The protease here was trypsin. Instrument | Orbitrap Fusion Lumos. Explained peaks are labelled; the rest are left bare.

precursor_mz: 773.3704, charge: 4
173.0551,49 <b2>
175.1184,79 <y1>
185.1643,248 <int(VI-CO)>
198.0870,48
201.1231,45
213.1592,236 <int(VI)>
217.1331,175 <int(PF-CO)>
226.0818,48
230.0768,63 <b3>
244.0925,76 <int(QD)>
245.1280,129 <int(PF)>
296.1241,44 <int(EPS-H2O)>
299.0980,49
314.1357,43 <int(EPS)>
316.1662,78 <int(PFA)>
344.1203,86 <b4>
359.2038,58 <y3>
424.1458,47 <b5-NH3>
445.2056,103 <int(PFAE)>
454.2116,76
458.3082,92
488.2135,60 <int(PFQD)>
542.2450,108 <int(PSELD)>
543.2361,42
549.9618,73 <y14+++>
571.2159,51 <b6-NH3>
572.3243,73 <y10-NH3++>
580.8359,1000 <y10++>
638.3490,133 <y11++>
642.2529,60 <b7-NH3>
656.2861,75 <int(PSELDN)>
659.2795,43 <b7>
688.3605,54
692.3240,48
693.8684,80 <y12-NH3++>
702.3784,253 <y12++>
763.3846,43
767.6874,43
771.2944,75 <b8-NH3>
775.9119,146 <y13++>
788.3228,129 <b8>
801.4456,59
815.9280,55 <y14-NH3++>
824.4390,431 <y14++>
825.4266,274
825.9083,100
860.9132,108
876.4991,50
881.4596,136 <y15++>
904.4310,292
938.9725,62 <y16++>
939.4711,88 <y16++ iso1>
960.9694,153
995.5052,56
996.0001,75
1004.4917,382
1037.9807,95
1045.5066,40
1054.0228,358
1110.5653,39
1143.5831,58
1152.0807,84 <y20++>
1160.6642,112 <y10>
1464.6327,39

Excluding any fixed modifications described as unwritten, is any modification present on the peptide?
Modifications to report: none.

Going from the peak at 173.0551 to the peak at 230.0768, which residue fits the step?
Spacing 57.0217 -> glycine (G), residue mass 57.0215.

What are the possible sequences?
{"DGGNPFAEPSELDNPFQDPAVIQHRPSR": 0.99}

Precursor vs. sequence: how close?
By calculation the m/z is 773.3721, which means an error of -2.1 ppm.

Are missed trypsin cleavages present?
No.